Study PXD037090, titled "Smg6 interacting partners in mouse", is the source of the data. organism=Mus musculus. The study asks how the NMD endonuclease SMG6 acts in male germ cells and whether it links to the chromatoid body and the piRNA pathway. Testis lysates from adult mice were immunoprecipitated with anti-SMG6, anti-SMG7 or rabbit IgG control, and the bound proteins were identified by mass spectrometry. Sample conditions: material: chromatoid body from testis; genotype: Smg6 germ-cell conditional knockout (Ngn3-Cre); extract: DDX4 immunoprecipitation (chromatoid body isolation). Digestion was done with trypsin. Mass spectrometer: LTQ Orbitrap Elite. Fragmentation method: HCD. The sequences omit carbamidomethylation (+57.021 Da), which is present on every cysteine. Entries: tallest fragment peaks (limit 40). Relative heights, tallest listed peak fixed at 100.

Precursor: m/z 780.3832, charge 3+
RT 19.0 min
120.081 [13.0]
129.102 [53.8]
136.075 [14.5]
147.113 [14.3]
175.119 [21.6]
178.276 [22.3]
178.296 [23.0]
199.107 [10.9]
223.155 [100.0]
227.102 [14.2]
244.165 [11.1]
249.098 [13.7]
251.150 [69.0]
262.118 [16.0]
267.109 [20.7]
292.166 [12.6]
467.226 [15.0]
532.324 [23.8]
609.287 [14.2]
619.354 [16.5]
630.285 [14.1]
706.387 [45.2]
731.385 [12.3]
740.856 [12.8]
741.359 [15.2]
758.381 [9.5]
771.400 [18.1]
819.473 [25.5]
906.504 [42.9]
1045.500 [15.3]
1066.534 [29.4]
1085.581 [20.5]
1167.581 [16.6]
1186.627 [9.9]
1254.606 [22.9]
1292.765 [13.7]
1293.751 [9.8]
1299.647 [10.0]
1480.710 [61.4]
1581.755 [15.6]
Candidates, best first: {"HITDYKTPESTCSLSSPFLR": "99%"}
PTMs: only the fixed ones
Chemical formula: C102H159N27O34S
Error: +0.6 ppm
Backbone bonds with an ion: 14 of 19
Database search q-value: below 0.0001
Neutral mass: 2338.128 Da
Peak identities: 120.081 is immonium F | 136.075 is immonium Y | 175.119 is y1 | 199.107 is TP internal | 223.155 is a2 | 227.102 is PE internal | 251.150 is b2 | 292.166 is YK internal | 467.226 is b4 | 532.324 is y4 | 619.354 is y5 | 630.285 is b5 | 706.387 is y6 | 740.856 is y13^2+ | 741.359 is b6-17 | 758.381 is b6 | 819.473 is y7 | 906.504 is y8 | 1066.534 is y9 | 1167.581 is y10 | 1254.606 is y11 | 1480.710 is y13 | 1581.755 is y14